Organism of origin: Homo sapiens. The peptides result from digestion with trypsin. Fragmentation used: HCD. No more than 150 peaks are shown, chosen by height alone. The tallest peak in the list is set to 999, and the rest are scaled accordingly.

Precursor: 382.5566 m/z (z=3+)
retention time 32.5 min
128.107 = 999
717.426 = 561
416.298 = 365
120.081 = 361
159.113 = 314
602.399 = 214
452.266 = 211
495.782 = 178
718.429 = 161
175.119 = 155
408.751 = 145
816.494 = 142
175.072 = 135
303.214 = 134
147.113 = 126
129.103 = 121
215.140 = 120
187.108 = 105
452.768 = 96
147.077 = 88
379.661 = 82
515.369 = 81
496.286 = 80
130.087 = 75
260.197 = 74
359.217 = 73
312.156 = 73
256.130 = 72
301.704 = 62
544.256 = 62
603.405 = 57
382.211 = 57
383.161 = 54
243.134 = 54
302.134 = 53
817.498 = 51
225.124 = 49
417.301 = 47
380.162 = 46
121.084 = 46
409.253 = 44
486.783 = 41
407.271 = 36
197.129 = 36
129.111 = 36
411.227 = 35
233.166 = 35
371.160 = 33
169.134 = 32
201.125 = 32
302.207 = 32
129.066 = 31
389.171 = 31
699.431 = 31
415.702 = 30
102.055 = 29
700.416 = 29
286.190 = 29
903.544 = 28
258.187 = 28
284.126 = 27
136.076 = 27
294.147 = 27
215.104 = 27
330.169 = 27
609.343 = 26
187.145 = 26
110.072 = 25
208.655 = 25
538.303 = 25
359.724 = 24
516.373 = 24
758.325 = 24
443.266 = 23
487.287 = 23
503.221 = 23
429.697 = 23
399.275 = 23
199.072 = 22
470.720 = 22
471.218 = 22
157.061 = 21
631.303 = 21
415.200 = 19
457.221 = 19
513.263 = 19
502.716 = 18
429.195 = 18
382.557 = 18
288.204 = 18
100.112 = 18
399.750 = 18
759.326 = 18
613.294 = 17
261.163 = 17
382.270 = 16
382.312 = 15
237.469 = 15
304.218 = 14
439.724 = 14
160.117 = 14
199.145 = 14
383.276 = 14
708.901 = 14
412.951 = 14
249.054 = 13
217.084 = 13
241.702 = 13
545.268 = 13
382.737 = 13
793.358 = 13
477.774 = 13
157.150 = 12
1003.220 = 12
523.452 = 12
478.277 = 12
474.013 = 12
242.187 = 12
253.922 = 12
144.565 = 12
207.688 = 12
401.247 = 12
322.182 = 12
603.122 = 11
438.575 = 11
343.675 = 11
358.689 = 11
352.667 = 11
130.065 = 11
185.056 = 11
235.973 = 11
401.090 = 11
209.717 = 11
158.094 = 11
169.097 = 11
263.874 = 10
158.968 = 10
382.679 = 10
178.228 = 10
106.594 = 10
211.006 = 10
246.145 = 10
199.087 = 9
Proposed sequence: (+42.01)-LSSVDSVLKR (prob. 0.99)
PTMs: acetylation on the N-terminus
Elemental formula: C49H88N14O17
Calculated mass: 1144.6452 Da
Precursor mass error: +2.4 ppm
Intensity explained: 68%
Matched peaks: 128.107 [a1]; 717.426 [y6]; 416.298 [y3]; 159.113 [internal-SV-CO]; 602.399 [y5]; 452.266 [y8++]; 495.782 [y9++]; 718.429 [y6 M+1]; 175.119 [y1]; 408.751 [y7++]; 816.494 [y7]; 175.072 [internal-SS]; 303.214 [y2]; 215.140 [a2]; 187.108 [internal-SV]; 452.768 [y8++ M+1]; 147.077 [internal-SS-CO]; 515.369 [y4]; 496.286 [y9++ M+1]; 359.217 [y6++]; 312.156 [b3-H2O]; 301.704 [y5++]; 544.256 [b5]; 603.405 [y5 M+1]; 243.134 [b2]; 302.134 [internal-SVD]; 817.498 [y7 M+1]; 225.124 [b2-H2O]; 417.301 [y3 M+1]; 409.253 [y7++ M+1]; 486.783 [y9-H2O++]; 129.111 [a1 M+1]; 411.227 [b4-H2O]; 302.207 [y5++ M+1]; 286.190 [y2-NH3]; 258.187 [y4++]; 284.126 [internal-SVD-H2O]; 215.104 [internal-VD]; 330.169 [b3]; 208.655 [y3++]; 516.373 [y4 M+1]; 443.266 [y8-H2O++]; 487.287 [y9-H2O++ M+1]; 399.275 [y3-NH3]; 157.061 [internal-SS-H2O]; 382.557 [precursor+++]; 399.750 [y7-H2O++]; 304.218 [y2 M+1]; 160.117 [internal-SV-CO M+1]; 242.187 [internal-LK]; 158.094 [y1-NH3]; 169.097 [internal-SV-H2O]